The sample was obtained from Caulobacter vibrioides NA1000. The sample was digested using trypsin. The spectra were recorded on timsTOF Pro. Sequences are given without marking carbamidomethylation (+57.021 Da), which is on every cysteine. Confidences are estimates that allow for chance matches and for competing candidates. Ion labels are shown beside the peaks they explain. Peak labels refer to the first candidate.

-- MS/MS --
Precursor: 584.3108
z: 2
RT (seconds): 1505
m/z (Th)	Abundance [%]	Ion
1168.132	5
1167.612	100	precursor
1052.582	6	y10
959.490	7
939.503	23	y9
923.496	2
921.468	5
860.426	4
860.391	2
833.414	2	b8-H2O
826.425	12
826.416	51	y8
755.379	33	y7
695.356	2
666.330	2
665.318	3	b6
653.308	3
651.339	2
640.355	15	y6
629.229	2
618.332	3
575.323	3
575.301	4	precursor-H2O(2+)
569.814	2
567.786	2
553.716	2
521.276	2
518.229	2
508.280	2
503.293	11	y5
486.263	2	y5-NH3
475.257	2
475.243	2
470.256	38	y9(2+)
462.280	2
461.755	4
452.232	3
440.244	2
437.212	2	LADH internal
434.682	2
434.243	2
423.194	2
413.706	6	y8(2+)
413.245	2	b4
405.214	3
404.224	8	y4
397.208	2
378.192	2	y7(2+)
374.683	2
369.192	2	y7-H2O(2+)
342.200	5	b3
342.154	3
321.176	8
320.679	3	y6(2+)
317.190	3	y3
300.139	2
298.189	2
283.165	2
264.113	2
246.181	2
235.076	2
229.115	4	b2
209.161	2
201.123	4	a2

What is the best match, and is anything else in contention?
1) DILADHVSAAR 0.99

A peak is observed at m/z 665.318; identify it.
At m/z 665.318: b6, corresponding to the first 6 residues (DILADH), charge 1+.

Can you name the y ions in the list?
y3, y4, y5, y6, y7, y8, y9 and y10.